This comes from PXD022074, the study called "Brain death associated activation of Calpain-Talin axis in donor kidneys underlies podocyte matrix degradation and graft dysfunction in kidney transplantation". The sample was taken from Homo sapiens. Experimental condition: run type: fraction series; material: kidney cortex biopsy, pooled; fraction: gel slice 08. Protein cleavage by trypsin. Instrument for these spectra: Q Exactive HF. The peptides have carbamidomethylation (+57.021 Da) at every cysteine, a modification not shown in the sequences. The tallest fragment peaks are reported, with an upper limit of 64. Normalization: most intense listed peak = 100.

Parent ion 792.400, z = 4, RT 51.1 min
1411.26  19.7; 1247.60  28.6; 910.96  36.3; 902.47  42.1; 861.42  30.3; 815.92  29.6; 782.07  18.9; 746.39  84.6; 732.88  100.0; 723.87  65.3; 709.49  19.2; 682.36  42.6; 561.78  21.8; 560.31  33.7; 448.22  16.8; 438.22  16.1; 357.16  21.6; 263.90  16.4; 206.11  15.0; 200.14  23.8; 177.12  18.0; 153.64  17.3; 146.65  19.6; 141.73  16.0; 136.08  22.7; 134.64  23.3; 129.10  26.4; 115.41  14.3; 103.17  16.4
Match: RVAGVETQHGSIQTPCVVNCAGVWASAVGR
Confidence: 90%
Molecular formula: C133H216N44O42S2 | Calculated mass: 3165.5560 Da | Source protein: Sarcosine dehydrogenase, mitochondrial (SARDH, Q9UL12) | Protein positions: 251-280 | Observed mass: 3165.571 Da | Order not fixed by the main ion series: R1-S11, I12-Q13, P15-C16, N19-V23, A25-R30
Fragment annotation:
732.88: b14 2+
746.39: y7
723.87: b14-H2O 2+
682.36: b13 2+
910.96: b17 2+
560.31: y6
861.42: b16 2+
1247.60: y12
561.78: b11 2+
357.16: PCV internal